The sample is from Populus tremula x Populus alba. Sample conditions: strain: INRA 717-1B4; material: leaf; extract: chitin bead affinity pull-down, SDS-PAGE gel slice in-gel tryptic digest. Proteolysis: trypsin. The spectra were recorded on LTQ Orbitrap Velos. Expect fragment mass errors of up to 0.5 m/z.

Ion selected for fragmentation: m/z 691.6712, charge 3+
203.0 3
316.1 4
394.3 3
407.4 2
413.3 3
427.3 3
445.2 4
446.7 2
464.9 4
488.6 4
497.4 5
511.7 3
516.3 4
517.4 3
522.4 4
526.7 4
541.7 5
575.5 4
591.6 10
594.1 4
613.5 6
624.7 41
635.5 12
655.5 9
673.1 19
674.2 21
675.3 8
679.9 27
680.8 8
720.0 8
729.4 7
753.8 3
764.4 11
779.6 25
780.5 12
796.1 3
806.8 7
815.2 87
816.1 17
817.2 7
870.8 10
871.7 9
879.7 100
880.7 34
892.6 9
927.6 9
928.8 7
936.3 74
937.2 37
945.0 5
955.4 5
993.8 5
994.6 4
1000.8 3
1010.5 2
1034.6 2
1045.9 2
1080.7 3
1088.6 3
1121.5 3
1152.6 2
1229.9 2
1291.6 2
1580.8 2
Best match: unidentified
Observed mass: 2071.992 Da